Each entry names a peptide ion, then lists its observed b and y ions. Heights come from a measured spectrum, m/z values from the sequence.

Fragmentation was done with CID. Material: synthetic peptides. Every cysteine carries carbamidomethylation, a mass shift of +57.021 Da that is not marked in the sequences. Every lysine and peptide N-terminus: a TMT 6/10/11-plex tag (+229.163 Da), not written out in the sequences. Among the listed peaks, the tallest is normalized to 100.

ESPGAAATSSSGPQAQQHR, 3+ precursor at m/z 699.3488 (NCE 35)
- 312.178|39 y2
- 320.170|3 y5²⁺
- 359.213|8 b1
- 384.199|5 y6²⁺
- 432.725|69 y7²⁺
- 440.236|49 y3
- 446.245|20 b2
- 461.236|66 y8²⁺
- 504.752|31 y9²⁺
- 543.298|8 b3
- 548.268|47 y10²⁺
- 568.295|58 y4
- 591.784|64 y11²⁺
- 600.319|20 b4
- 639.332|75 y5
- 642.308|46 y12²⁺
- 671.356|92 b5
- 677.827|49 y13²⁺
- 713.345|5 y14²⁺
- 742.393|80 b6
- 748.864|5 y15²⁺
- 767.391|8 y6
- 777.374|3 y16²⁺
- 813.430|78 b7
- 825.901|10 y17²⁺
- 864.443|100 y7
- 869.417|7 y18²⁺
- 914.478|44 b8
- 921.465|85 y8
- 961.464|31 b18²⁺
- 1001.510|29 b9
- 1008.497|49 y9
- 1088.542|17 b10
- 1095.529|25 y10
- 1175.574|22 b11
- 1182.561|25 y11
- 1232.596|25 b12
- 1283.609|8 y12
- 1354.646|3 y13

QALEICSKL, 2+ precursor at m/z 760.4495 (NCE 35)
- 358.229|49 b1
- 429.266|48 b2
- 489.360|13 y2
- 542.350|37 b3
- 546.320|2 y7²⁺
- 576.392|24 y3
- 581.839|2 y8²⁺
- 671.393|85 b4
- 694.902|100 b8²⁺
- 736.422|55 y4
- 784.477|30 b5
- 849.507|57 y5
- 944.507|12 b6
- 978.549|47 y6
- 1031.539|9 b7
- 1091.633|36 y7
- 1162.670|51 y8

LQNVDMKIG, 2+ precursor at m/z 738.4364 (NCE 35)
- 343.254|15 b1
- 471.313|15 b2
- 546.381|11 y3
- 585.356|16 b3
- 644.378|70 b7²⁺
- 677.422|100 y4
- 684.424|16 b4
- 700.920|51 b8²⁺
- 792.449|23 y5
- 799.451|92 b5
- 891.517|9 y6
- 930.492|9 b6
- 1005.560|17 y7
- 1133.619|20 y8

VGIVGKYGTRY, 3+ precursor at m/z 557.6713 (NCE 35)
- 182.081|2 y1
- 220.119|2 y3²⁺
- 248.629|1 y4²⁺
- 329.239|18 b1
- 330.161|3 y5²⁺
- 338.182|5 y2
- 386.260|14 b2
- 439.230|2 y3
- 496.251|8 y4
- 499.344|32 b3
- 506.850|67 b6²⁺
- 508.790|7 y6²⁺
- 537.301|72 y7²⁺
- 586.835|19 y8²⁺
- 588.381|45 b7²⁺
- 598.413|10 b4
- 616.892|32 b8²⁺
- 643.377|12 y9²⁺
- 655.434|3 b5
- 659.315|13 y5
- 667.416|41 b9²⁺
- 671.888|100 y10²⁺
- 1016.573|2 y6
- 1073.594|3 y7
- 1172.662|2 y8